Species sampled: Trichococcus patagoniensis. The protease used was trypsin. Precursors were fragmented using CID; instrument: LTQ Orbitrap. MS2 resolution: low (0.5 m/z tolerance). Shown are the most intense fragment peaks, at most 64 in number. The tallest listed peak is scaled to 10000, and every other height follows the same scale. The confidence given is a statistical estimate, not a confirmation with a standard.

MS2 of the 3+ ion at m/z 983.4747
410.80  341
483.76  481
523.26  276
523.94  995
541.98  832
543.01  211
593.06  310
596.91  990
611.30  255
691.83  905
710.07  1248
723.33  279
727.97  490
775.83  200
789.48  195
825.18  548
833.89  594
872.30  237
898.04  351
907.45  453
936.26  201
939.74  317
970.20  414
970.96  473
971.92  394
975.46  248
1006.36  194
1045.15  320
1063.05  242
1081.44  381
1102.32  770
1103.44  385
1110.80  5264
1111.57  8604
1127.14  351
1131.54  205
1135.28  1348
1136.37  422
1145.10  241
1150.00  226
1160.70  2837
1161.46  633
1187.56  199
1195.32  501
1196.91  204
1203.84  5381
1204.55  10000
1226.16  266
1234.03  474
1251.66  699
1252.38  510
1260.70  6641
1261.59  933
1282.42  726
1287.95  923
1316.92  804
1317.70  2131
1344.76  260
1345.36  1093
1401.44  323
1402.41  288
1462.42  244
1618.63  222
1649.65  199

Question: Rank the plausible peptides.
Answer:
1. EGEIISVPIAHGEGNYFC(cam)DAETLADLK: firm

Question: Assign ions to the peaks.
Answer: 1204.55 -> y22²⁺; 1260.70 -> y23²⁺; 1110.80 -> y20²⁺; 1160.70 -> y21²⁺; 1135.28 -> y10; 710.07 -> b7-H2O; 1345.36 -> b25²⁺; 523.94 -> b5-H2O; 1287.95 -> b24²⁺; 541.98 -> b5; 1316.92 -> y24²⁺; 1282.42 -> y11; 833.89 -> b16²⁺; 825.18 -> b8; 907.45 -> b17²⁺; 1136.37 -> y10 isotope; 970.20 -> y17²⁺; 723.33 -> y12²⁺; 975.46 -> y9; 1145.10 -> b21²⁺; 543.01 -> b5 isotope